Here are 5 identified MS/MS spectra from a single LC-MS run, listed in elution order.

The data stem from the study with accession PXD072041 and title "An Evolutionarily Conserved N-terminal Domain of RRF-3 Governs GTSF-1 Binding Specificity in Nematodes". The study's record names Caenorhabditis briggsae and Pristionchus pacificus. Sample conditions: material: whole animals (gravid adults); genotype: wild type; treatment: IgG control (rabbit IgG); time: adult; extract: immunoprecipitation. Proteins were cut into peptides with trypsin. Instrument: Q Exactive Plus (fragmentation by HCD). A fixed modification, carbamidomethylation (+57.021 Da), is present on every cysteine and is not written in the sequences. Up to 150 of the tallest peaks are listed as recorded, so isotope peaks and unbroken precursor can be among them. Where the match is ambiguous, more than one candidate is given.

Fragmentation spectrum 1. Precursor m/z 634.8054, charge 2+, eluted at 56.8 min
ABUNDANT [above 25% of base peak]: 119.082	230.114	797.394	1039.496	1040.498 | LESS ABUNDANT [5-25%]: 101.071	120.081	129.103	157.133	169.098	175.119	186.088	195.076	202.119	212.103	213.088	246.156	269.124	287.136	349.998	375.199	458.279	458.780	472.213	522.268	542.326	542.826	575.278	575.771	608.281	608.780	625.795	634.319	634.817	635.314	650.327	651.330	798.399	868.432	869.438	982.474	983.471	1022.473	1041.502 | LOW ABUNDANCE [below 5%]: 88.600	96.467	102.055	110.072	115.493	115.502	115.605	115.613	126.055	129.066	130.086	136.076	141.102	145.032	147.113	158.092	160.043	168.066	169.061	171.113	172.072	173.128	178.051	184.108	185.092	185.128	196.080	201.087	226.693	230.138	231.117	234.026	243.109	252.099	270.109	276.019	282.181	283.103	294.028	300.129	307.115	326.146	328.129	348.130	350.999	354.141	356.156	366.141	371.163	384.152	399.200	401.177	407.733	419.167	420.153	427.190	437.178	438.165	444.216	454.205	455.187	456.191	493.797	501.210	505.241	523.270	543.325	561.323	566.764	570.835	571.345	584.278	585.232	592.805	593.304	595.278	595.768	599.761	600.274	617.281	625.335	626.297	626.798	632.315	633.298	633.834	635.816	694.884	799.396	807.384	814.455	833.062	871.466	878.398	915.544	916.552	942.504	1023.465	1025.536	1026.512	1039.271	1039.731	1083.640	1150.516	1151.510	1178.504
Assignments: 175.119 = y1+, 246.156 = y2+, 375.199 = y3+, 522.268 = y4+, 650.327 = y5+, 797.394 = y6+, 399.200 = y6++, 868.432 = y7+, 982.474 = y8+, 1039.496 = y9+, 584.278 = y10++, 230.114 = b2+, 287.136 = b3+, 401.177 = b4+, 472.213 = b5+, 158.092 = y1-NH3+, 505.241 = y4-NH3+, 632.315 = y5-H2O+, 1022.473 = y9-NH3+, 575.278 = y10-H2O++, 575.771 = y10-NH3++, 212.103 = b2-H2O+, 213.088 = b2-NH3+, 269.124 = b3-H2O+, 270.109 = b3-NH3+, 384.152 = b4-NH3+, 454.205 = b5-H2O+, 455.187 = b5-NH3+, 202.119 = a2+, 625.795 = parent-H2O++, 172.072 = int(GN), 186.088 = int(QG), 201.087 = int(EA), 243.109 = int(GNA), 300.129 = int(QGN), 101.071 = Q immonium, 102.055 = E immonium, 120.081 = F immonium, 231.117 = b2+ isotope, 456.191 = b5-NH3+ isotope, 523.270 = y4+ isotope, 626.297 = parent-H2O++ isotope, 626.798 = parent-H2O++ 2nd isotope, 651.330 = y5+ isotope, 798.399 = y6+ isotope, 799.396 = y6+ 2nd isotope, 869.438 = y7+ isotope, 983.471 = y8+ isotope, 1040.498 = y9+ isotope, 1041.502 = y9+ 2nd isotope
Matches:
  TQGNAFQFEAR (0.99)
Precursor error: +1.3 ppm
Explained intensity: 57%
Source protein: Protein disulfide-isomerase (WBGene00099214, A0A454XVR7)
Residues the ladder does not order: none

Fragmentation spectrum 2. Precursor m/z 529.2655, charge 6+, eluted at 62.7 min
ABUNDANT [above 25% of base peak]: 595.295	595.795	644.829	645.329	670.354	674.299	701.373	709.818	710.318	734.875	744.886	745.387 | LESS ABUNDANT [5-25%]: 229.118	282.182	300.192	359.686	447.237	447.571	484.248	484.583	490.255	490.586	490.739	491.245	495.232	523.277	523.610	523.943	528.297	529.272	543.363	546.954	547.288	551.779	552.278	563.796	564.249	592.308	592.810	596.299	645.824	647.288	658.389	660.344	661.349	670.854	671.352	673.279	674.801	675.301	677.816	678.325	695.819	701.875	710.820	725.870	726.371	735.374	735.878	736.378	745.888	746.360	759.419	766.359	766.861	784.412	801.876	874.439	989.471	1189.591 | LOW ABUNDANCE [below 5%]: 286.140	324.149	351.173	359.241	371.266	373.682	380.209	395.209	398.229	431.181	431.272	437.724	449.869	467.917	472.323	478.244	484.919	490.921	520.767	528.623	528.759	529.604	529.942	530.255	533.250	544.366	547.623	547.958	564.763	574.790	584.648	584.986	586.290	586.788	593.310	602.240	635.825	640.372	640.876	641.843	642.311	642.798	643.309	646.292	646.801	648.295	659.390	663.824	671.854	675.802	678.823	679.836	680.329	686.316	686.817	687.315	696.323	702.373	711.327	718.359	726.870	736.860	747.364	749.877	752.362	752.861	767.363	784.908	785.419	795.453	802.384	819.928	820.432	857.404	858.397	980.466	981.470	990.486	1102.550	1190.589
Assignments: 359.241 = y3+, 472.323 = y4+, 543.363 = y5+, 658.389 = y6+, 795.453 = y7+, 398.229 = y7++, 563.796 = y10++, 592.308 = y11++, 395.209 = y11+++, 641.843 = y12++, 670.354 = y13++, 447.237 = y13+++, 734.875 = y14++, 490.255 = y14+++, 784.412 = y15++, 523.277 = y15+++, 819.928 = y16++, 546.954 = y16+++, 584.648 = y17+++, 533.250 = b4+, 647.288 = b5+, 324.149 = b5++, 746.360 = b6+, 373.682 = b6++, 980.466 = b8+, 490.739 = b8++, 564.249 = b9++, 674.299 = b11++, 449.869 = b11+++, 709.818 = b12++, 766.359 = b13++, 801.876 = b14++, 640.372 = y6-H2O+, 725.870 = y14-H2O++, 718.359 = a6+, 286.140 = int(VEG), 602.240 = int(PHM(+15.99)YG), 673.279 = int(PHM(+15.99)YGA), 447.571 = y13+++ isotope, 490.586 = y14+++ isotope, 490.921 = y14+++ 2nd isotope, 491.245 = b8++ isotope, 523.610 = y15+++ isotope, 523.943 = y15+++ 2nd isotope, 544.366 = y5+ isotope, 547.288 = y16+++ isotope, 547.623 = y16+++ 2nd isotope, 547.958 = y16+++ 3rd isotope, 584.986 = y17+++ isotope, 592.810 = y11++ isotope, 593.310 = y11++ 2nd isotope, 648.295 = b5+ isotope, 659.390 = y6+ isotope, 670.854 = y13++ isotope, 671.352 = y13++ 2nd isotope, 671.854 = y13++ 3rd isotope, 674.801 = b11++ isotope, 675.301 = b11++ 2nd isotope, 675.802 = b11++ 3rd isotope, 710.318 = b12++ isotope, 710.820 = b12++ 2nd isotope, 711.327 = b12++ 3rd isotope, 726.371 = y14-H2O++ isotope, 726.870 = y14-H2O++ 2nd isotope, 735.374 = y14++ isotope, 735.878 = y14++ 2nd isotope, 736.378 = y14++ 3rd isotope, 747.364 = b6+ isotope, 766.861 = b13++ isotope, 767.363 = b13++ 2nd isotope, 784.908 = y15++ isotope, 802.384 = b14++ isotope, 820.432 = y16++ isotope, 981.470 = b8+ isotope
Matches:
  FRNDNVPHM(+15.99)YGAIAVEGVGHGHHDALALR at M+1 (0.98)
Explained intensity: 45%
Source protein: Ucr-1 (WBGene00111182, A0A2A6CQV5)
Residues the ladder does not order: F1-D4, P7-H8, Y10-G11, H20-H22, A27-R29

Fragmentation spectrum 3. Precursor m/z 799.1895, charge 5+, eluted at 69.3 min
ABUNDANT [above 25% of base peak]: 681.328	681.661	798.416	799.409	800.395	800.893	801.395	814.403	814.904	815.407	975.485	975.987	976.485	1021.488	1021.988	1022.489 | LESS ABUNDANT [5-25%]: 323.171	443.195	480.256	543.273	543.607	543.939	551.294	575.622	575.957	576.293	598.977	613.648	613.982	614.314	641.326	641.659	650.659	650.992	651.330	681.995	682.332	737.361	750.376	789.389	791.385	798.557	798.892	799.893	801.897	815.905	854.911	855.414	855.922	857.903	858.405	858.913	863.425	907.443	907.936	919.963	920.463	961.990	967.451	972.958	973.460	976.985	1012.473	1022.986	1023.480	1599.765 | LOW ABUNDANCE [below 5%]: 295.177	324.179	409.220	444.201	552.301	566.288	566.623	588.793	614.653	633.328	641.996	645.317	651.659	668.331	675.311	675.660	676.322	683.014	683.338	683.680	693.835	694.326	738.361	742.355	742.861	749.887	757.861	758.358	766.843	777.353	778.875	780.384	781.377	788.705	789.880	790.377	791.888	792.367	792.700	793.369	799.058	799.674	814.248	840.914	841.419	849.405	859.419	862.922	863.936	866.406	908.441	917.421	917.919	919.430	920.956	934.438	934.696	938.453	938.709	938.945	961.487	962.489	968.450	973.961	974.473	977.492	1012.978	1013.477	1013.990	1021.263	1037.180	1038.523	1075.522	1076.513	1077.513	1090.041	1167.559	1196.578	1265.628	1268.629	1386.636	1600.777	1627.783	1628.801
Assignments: 409.220 = y3+, 480.256 = y4+, 551.294 = y5+, 737.361 = y7+, 866.406 = y8+, 967.451 = y9+, 1167.559 = y11+, 1268.629 = y12+, 1599.765 = y15+, 857.903 = y16++, 907.443 = y17++, 972.958 = y18++, 1021.488 = y19++, 681.328 = y19+++, 788.705 = y22+++, 1265.628 = b10+, 633.328 = b10++, 750.376 = b12++, 778.875 = b13++, 1627.783 = b14+, 814.403 = b14++, 543.273 = b14+++, 862.922 = b15++, 575.622 = b15+++, 975.485 = b17++, 650.659 = b17+++, 683.014 = b18+++, 1196.578 = b21++, 694.326 = y13-H2O++, 742.861 = y14-H2O++, 791.385 = y15-H2O++, 849.405 = y16-NH3++, 1012.473 = y19-H2O++, 1076.513 = y20-H2O++, 323.171 = int(PPQ), 443.195 = int(PMVD), 444.201 = int(PMVD) isotope, 543.607 = b14+++ isotope, 543.939 = b14+++ 2nd isotope, 552.301 = y5+ isotope, 575.957 = b15+++ isotope, 576.293 = b15+++ 2nd isotope, 650.992 = b17+++ isotope, 651.330 = b17+++ 2nd isotope, 651.659 = b17+++ 3rd isotope, 681.661 = y19+++ isotope, 681.995 = y19+++ 2nd isotope, 682.332 = y19+++ 3rd isotope, 738.361 = y7+ isotope, 791.888 = y15-H2O++ isotope, 814.904 = b14++ isotope, 815.407 = b14++ 2nd isotope, 815.905 = b14++ 3rd isotope, 858.405 = y16++ isotope, 858.913 = y16++ 2nd isotope, 859.419 = y16++ 3rd isotope, 863.425 = b15++ isotope, 968.450 = y9+ isotope, 973.460 = y18++ isotope, 973.961 = y18++ 2nd isotope, 975.987 = b17++ isotope, 976.485 = b17++ 2nd isotope, 976.985 = b17++ 3rd isotope, 1012.978 = y19-H2O++ isotope, 1013.477 = y19-H2O++ 2nd isotope, 1021.988 = y19++ isotope, 1022.489 = y19++ 2nd isotope, 1022.986 = y19++ 3rd isotope, 1600.777 = y15+ isotope
Matches:
  IQFVERPEEHPHGAPPQPMVDPPHTTVTEGEAASFR at M+1 (0.99)
Explained intensity: 62%
Source protein: Basement membrane-specific heparan sulfate proteoglycan core protein (WBGene00099475, A0A8R1YA67)
Residues the ladder does not order: I1-H10, P11-H12, P16-Q17, P22-H24, T26-V27, G30-E31, S34-R36

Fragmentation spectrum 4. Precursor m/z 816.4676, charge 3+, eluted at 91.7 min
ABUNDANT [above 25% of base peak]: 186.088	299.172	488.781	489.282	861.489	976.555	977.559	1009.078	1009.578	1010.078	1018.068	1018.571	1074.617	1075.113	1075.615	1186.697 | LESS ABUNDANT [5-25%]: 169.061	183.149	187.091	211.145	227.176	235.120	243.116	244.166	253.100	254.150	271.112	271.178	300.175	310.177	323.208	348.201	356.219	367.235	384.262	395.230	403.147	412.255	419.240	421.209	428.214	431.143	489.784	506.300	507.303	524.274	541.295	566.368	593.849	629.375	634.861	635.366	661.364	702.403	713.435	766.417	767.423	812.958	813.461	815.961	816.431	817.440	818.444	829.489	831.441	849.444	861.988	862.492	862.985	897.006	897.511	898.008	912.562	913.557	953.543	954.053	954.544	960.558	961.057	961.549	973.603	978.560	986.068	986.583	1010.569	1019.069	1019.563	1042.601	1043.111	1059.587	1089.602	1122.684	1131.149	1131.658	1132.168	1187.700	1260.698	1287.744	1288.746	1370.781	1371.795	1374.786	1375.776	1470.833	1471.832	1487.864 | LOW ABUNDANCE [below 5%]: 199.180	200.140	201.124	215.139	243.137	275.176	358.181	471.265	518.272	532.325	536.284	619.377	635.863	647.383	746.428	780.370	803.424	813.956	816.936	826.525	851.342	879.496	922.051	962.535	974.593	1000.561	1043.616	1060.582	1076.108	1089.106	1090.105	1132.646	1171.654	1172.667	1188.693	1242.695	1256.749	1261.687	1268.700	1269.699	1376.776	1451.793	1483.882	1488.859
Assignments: 310.177 = y2+, 506.300 = y4+, 619.377 = y5+, 766.417 = y6+, 879.496 = y7+, 976.555 = y8+, 488.781 = y8++, 1186.697 = y10+, 593.849 = y10++, 1287.744 = y11+, 1374.786 = y12+, 1487.864 = y13+, 812.958 = y14++, 861.489 = y15++, 897.006 = y16++, 953.543 = y17++, 1018.068 = y18++, 1074.617 = y19++, 1131.149 = y20++, 186.088 = b2+, 299.172 = b3+, 412.255 = b4+, 541.295 = b5+, 1260.698 = b12+, 1470.833 = b14+, 912.562 = y8-CH4SO+, 829.489 = y15-CH4SO++, 986.068 = y18-CH4SO++, 169.061 = b2-NH3+, 395.230 = b4-NH3+, 524.274 = b5-NH3+, 471.265 = b9-H2O++, 1242.695 = b12-H2O+, 962.535 = b18-NH3++, 271.178 = a3+, 384.262 = a4+, 183.149 = int(PL-CO), 199.180 = int(LL-CO), 201.124 = int(LS), 211.145 = int(PL), 227.176 = int(LL), 235.120 = int(PH), 348.201 = int(PHL), 356.219 = int(LLE), 358.181 = int(PIM(+15.99)), 419.240 = int(IAPH), 536.284 = int(PHLST), 187.091 = b2+ isotope, 300.175 = b3+ isotope, 489.282 = y8++ isotope, 489.784 = y8++ 2nd isotope, 507.303 = y4+ isotope, 767.423 = y6+ isotope, 813.461 = y14++ isotope, 813.956 = y14++ 2nd isotope, 861.988 = y15++ isotope, 862.492 = y15++ 2nd isotope, 897.511 = y16++ isotope, 898.008 = y16++ 2nd isotope, 954.053 = y17++ isotope, 977.559 = y8+ isotope, 978.560 = y8+ 2nd isotope, 1018.571 = y18++ isotope, 1019.069 = y18++ 2nd isotope, 1019.563 = y18++ 3rd isotope, 1075.113 = y19++ isotope, 1075.615 = y19++ 2nd isotope, 1076.108 = y19++ 3rd isotope, 1131.658 = y20++ isotope, 1132.168 = y20++ 2nd isotope, 1187.700 = y10+ isotope, 1188.693 = y10+ 2nd isotope, 1288.746 = y11+ isotope, 1471.832 = b14+ isotope, 1488.859 = y13+ isotope
Matches:
  ANLLEIAPHLSTPLPIM(+15.99)LPVYK at M+1 (0.99)
Explained intensity: 64%
Source protein: Glycerol-3-phosphate dehydrogenase (WBGene00283808, A0A8R1V394)
Residues the ladder does not order: A1-N2, P13-L14, P19-V20, Y21-K22

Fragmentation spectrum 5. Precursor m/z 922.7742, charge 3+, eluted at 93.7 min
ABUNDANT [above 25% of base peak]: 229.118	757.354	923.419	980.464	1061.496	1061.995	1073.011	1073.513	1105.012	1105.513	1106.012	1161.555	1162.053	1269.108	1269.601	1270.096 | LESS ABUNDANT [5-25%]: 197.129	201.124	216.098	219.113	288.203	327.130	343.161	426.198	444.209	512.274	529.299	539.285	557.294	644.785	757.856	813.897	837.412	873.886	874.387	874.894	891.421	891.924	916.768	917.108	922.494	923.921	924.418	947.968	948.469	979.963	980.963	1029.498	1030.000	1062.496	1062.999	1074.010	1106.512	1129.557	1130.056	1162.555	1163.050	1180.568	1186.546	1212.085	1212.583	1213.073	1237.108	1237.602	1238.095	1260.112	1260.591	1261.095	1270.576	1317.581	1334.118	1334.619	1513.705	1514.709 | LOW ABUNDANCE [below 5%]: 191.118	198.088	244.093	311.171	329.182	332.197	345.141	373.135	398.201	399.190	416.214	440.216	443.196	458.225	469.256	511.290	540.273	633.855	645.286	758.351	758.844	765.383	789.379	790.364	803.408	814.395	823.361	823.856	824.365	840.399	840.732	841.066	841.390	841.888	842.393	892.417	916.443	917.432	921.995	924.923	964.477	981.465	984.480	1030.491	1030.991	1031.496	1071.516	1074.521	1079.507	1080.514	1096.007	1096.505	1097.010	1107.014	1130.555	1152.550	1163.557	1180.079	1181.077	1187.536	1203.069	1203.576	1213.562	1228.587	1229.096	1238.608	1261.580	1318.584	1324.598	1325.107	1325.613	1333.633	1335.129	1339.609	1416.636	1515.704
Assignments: 469.256 = y3+, 644.785 = y9++, 758.844 = y11++, 823.361 = y12++, 873.886 = y13++, 979.963 = y15++, 1061.496 = y16++, 1105.012 = y17++, 1161.555 = y18++, 1212.085 = y19++, 1269.108 = y20++, 1333.633 = y21++, 229.118 = b2+, 343.161 = b3+, 444.209 = b4+, 557.294 = b5+, 841.888 = y13-CH4SO++, 947.968 = y15-CH4SO++, 1029.498 = y16-CH4SO++, 1073.011 = y17-CH4SO++, 1096.007 = y17-H2O++, 1129.557 = y18-CH4SO++, 1152.550 = y18-H2O++, 1180.079 = y19-CH4SO++, 1203.069 = y19-H2O++, 1237.108 = y20-CH4SO++, 1260.112 = y20-H2O++, 1260.591 = y20-NH3++, 1324.598 = y21-H2O++, 426.198 = b4-H2O+, 539.285 = b5-H2O+, 540.273 = b5-NH3+, 789.379 = b7-H2O+, 790.364 = b7-NH3+, 201.124 = a2+, 416.214 = a4+, 529.299 = a5+, 916.443 = parent-H2O+++, 916.768 = parent-NH3+++, 198.088 = int(NT-H2O), 216.098 = int(NT), 244.093 = int(EN), 311.171 = int(NTL-H2O), 327.130 = int(ENT-H2O), 329.182 = int(NTL), 345.141 = int(ENT), 458.225 = int(ENTL), 645.286 = y9++ isotope, 823.856 = y12++ isotope, 824.365 = y12++ 2nd isotope, 842.393 = y13-CH4SO++ isotope, 874.387 = y13++ isotope, 874.894 = y13++ 2nd isotope, 917.108 = parent-NH3+++ isotope, 948.469 = y15-CH4SO++ isotope, 980.464 = y15++ isotope, 980.963 = y15++ 2nd isotope, 981.465 = y15++ 3rd isotope, 1030.000 = y16-CH4SO++ isotope, 1061.995 = y16++ isotope, 1062.496 = y16++ 2nd isotope, 1062.999 = y16++ 3rd isotope, 1073.513 = y17-CH4SO++ isotope, 1074.010 = y17-CH4SO++ 2nd isotope, 1074.521 = y17-CH4SO++ 3rd isotope, 1096.505 = y17-H2O++ isotope, 1097.010 = y17-H2O++ 2nd isotope, 1105.513 = y17++ isotope, 1106.012 = y17++ 2nd isotope, 1106.512 = y17++ 3rd isotope, 1130.056 = y18-CH4SO++ isotope, 1130.555 = y18-CH4SO++ 2nd isotope, 1162.053 = y18++ isotope, 1162.555 = y18++ 2nd isotope, 1163.050 = y18++ 3rd isotope, 1203.576 = y19-H2O++ isotope, 1212.583 = y19++ isotope, 1237.602 = y20-CH4SO++ isotope, 1238.095 = y20-CH4SO++ 2nd isotope, 1261.095 = y20-NH3++ isotope, 1269.601 = y20++ isotope, 1270.096 = y20++ 2nd isotope, 1325.107 = y21-H2O++ isotope, 1325.613 = y21-H2O++ 2nd isotope
Matches:
  VENTLSYIVTELDEM(+15.99)EREEFFR at M+1 (0.99)
Explained intensity: 74%
Source protein: V-type proton ATPase subunit D (WBGene00104883, A0A2A6BA32)
Residues the ladder does not order: I8-V9, L12-D13, E14-E19, F20-R22